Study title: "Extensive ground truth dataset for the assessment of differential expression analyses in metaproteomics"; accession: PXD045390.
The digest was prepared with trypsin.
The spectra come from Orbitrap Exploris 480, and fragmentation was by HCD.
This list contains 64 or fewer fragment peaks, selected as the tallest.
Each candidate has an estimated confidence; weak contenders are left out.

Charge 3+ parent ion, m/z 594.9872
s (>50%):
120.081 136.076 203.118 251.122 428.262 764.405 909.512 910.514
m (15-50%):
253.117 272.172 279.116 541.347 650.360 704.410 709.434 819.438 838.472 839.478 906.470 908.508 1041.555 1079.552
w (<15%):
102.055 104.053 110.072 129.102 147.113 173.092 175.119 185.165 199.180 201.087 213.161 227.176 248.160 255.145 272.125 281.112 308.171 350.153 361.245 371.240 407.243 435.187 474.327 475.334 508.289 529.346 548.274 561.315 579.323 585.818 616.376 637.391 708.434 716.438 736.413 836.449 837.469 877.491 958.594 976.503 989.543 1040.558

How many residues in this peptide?
A total of 17 residues.

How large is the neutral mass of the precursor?
Take the m/z, subtract 1.00728, multiply what remains by 3, and you get 1781.940 Da.

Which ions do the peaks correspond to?
y4 = 428.26; imm. Y = 136.08; b8 = 764.41; y8 = 906.47; y5 = 541.35; y7 = 819.44; y6 = 704.41; b11 = 1079.55; b7 = 650.36; y2 = 272.17; y2-NH3 = 255.15; b6 = 579.32; b9 = 877.49; y1 = 175.12; b3 = 308.17; b4 = 407.24; y3 = 371.24; b5 = 508.29; imm. H = 110.07; a8 = 736.41; b6-H2O = 561.32

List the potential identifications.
{"AVHVTAANISDYLGVPR": 0.99}
Probably co-isolated: FMAEAYILTK, 2+, precursor 593.81. Ions: y1 = 147.11; y2 = 248.16; b2 = 279.12; b3 = 350.15; y3 = 361.25; y4 = 474.33; y5 = 637.39; y6 = 708.43; y7 = 837.47; y8 = 908.51